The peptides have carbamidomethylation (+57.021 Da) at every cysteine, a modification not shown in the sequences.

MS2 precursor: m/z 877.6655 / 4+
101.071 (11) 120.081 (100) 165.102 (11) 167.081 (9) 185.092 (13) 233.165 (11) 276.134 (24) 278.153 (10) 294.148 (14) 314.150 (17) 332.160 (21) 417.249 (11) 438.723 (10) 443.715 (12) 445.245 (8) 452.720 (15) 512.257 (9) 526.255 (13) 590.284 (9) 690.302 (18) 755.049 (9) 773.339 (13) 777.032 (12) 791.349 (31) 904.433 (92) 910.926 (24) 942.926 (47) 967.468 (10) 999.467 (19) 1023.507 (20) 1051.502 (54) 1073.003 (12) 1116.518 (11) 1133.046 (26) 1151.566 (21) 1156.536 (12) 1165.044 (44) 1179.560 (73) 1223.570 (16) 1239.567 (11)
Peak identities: imm(Q) at 101.071 | imm(F) at 120.081 | PS-H2O internal at 167.081 | PS internal at 185.092 | FQ internal at 276.134 | y2 at 294.148 | PSF-H2O internal at 314.150 | PSF internal at 332.160 | b7-H2O 2+ at 443.715 | PSFI internal at 445.245 | b7 2+ at 452.720 | b8 2+ at 526.255 | b9 2+ at 590.284 | b5 at 690.302 | b6-H2O at 773.339 | y21 3+ at 777.032 | b6 at 791.349 | b7 at 904.433 | y17-CH4SO 2+ at 910.926 | y17 2+ at 942.926 | y18-CH4SO 2+ at 967.468 | y18 2+ at 999.467 | a8 at 1023.507 | b8 at 1051.502 | y19 2+ at 1073.003 | y20 2+ at 1116.518 | y21-CH4SO 2+ at 1133.046 | a9 at 1151.566 | y21-NH3 2+ at 1156.536 | y21 2+ at 1165.044 | b9 at 1179.560 | y10 at 1239.567
Assignment: FRCPETLFQPSFIGMESAGIHETTYNSIM[Oxidation]K [50%]; alternatively FRCPETLFQPSFIGM[Oxidation]ESAGIHETTYNSIMK [35%]
These differ only in where the modification sits.
Precursor neutral mass: 3506.633 Da

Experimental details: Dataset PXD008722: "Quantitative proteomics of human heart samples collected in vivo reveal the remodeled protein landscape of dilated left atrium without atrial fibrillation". The sample was prepared from Homo sapiens. Sample details: material: right atrium biopsy; clinical group: mitral valve regurgitation; fraction: 5. Proteins were cut into peptides with trypsin. Mass spectrometer: Q Exactive. Fragmentation method: HCD.